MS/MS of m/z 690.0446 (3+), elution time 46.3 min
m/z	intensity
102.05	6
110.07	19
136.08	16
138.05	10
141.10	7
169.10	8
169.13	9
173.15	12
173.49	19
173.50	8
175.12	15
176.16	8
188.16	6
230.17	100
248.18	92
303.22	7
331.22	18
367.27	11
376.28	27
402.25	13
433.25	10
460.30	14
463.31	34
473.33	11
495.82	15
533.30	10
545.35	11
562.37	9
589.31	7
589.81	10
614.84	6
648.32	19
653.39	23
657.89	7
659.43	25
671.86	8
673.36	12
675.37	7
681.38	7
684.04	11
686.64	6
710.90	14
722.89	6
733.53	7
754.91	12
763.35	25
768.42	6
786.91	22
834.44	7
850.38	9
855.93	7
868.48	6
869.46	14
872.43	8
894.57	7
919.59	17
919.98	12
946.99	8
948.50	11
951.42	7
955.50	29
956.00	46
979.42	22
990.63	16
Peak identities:
m/z 376.28: y1
m/z 733.53: y2
m/z 367.27: y2++
m/z 919.59: y4
m/z 460.30: y4++
m/z 990.63: y5
m/z 495.82: y5++
m/z 545.35: y6++
m/z 653.39: y8++
m/z 710.90: y9++
m/z 768.42: y10++
m/z 869.46: y12++
m/z 331.22: b1
m/z 402.25: b2
m/z 648.32: b4
m/z 763.35: b5
m/z 850.38: b6
m/z 979.42: b7
m/z 303.22: a1
m/z 951.42: a7
m/z 684.04: prec-H2O+++
m/z 102.05: E immonium
m/z 230.17: cleaved tag
Assignment: [TMT6plex]-TAMDDSEVAGEK[TMT6plex]K[TMT6plex]
Match probability: 0.99
Other contenders: none in contention
PTMs: a TMT 6/10/11-plex tag on the N-terminus, a TMT 6/10/11-plex tag on K12 and a TMT 6/10/11-plex tag on K13
Theoretical neutral mass: 2067.1127 Da
Precursor error: -0.3 ppm
Share of listed intensity explained: 41%
Cleavages seen: 11 of 12
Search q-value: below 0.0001

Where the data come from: Species: Sus scrofa domesticus. The sample: strain: Large White; material: myocardial tissue. Digested with trypsin. Fragment spectra were generated by HCD and measured on Orbitrap Fusion.